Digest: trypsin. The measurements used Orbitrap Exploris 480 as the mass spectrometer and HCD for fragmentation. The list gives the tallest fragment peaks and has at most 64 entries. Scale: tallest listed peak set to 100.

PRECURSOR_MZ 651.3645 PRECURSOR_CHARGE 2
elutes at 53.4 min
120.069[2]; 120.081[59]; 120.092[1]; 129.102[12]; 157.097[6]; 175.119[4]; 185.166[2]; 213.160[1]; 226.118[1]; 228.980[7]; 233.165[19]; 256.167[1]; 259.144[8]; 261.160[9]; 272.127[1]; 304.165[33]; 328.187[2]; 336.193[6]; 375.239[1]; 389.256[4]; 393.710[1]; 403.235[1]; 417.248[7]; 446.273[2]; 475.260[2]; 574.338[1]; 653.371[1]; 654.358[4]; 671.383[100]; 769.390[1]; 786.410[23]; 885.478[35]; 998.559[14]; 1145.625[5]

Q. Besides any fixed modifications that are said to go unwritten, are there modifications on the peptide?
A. No.

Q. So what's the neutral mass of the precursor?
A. Mass (neutral) 1300.714 Da, computed as (m/z − 1.00728) × 2.

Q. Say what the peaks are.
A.
  175.119 y1 +R
  389.256 y3 +TI
  446.273 y4 +G
  574.338 y5 +Q
  671.383 y6 +P
  336.193 y6(2+)
  786.410 y7 +D
  393.710 y7(2+)
  885.478 y8 +V
  998.559 y9 +I
  1145.625 y10 +F
  157.097 b2 +GV
  304.165 b3 +F
  417.248 b4 +I
  653.371 y6-H2O
  654.358 y6-NH3
  769.390 y7-NH3
  129.102 a2
  185.166 internal IV-CO
  213.160 internal IV
  226.118 internal PQ
  233.165 internal FI-CO
  261.160 internal FI
  328.187 internal IVD
  120.081 Imm-F

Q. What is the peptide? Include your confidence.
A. GVFIVDPQGTIR (prob. 0.99)

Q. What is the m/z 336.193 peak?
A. The ion y6(2+) gives the peak at m/z 336.193; it corresponds to the last 6 residues (PQGTIR), charge 2+.

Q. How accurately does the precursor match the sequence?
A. The calculated m/z equals 651.3642; accordingly, the error equals +0.4 ppm.

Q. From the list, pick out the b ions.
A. b2, b3 and b4.

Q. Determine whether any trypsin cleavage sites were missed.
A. Zero missed sites.